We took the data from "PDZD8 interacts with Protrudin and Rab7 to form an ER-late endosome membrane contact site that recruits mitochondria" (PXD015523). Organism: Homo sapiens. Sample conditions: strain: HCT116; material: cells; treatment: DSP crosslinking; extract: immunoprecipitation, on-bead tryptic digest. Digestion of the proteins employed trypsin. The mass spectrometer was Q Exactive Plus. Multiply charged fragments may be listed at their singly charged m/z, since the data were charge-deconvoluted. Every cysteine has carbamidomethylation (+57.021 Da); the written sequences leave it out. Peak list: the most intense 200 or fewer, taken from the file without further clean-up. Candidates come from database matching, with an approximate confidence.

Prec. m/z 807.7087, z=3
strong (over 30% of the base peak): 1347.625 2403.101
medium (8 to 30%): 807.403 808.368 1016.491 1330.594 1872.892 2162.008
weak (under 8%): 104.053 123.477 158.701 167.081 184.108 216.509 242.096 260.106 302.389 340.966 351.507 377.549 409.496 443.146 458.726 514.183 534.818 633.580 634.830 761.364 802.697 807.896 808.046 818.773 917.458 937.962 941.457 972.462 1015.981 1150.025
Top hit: QMMSATAQNREPESVEQLESR 0.90
Modifications: none
Elemental formula: C96H161N31O38S2
Monoisotopic mass: 2420.1060 Da
Precursor error: -0.7 ppm
Share of listed intensity explained: 19%
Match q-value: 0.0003
Order not fixed by the main ion series: Q1-M2, M3-S4, T6-V15, E16-L18, E19-R21
Ion assignments:
104.053  immonium M
242.096  b2-H2O
260.106  b2
761.364  y6
972.462  y17++
1015.981  b18++
1016.491  b18++ 13C
1872.892  y16
2162.008  y19